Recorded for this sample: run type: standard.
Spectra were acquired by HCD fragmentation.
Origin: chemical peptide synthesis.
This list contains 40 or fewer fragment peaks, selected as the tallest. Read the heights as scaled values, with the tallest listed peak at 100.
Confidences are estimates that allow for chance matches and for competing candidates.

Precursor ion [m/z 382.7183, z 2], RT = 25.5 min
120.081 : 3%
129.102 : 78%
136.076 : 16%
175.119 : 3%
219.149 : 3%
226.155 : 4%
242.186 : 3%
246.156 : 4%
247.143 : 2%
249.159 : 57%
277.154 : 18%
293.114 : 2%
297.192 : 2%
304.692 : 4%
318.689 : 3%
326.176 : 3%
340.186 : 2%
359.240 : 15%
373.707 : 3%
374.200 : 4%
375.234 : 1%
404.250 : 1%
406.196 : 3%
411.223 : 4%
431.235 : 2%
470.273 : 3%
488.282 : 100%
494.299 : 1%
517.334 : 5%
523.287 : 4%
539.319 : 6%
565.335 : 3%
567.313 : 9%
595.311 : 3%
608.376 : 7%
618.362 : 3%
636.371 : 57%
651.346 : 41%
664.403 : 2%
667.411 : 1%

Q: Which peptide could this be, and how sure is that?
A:
* LYEIAR (confidence 0.98)

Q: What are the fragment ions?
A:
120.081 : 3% [?]
129.102 : 78% [?]
136.076 : 16% [immonium Y]
175.119 : 3% [y_1]
219.149 : 3% [?]
226.155 : 4% [?]
242.186 : 3% [?]
246.156 : 4% [y_2]
247.143 : 2% [?]
249.159 : 57% [a_2]
277.154 : 18% [b_2]
293.114 : 2% [YE internal]
297.192 : 2% [?]
304.692 : 4% [?]
318.689 : 3% [?]
326.176 : 3% [y_5++]
340.186 : 2% [?]
359.240 : 15% [y_3]
373.707 : 3% [?]
374.200 : 4% [?]
375.234 : 1% [?]
404.250 : 1% [?]
406.196 : 3% [b_3]
411.223 : 4% [?]
431.235 : 2% [?]
470.273 : 3% [y_4-H2O]
488.282 : 100% [y_4]
494.299 : 1% [?]
517.334 : 5% [?]
523.287 : 4% [?]
539.319 : 6% [?]
565.335 : 3% [?]
567.313 : 9% [?]
595.311 : 3% [?]
608.376 : 7% [?]
618.362 : 3% [?]
636.371 : 57% [?]
651.346 : 41% [y_5]
664.403 : 2% [?]
667.411 : 1% [?]

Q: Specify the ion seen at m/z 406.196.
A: Identity of m/z 406.196: b_3 - the first 3 residues (LYE), charge 1+.

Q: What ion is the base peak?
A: The identity of the m/z 488.282 peak is y_4: the last 4 residues (EIAR), charge 1+.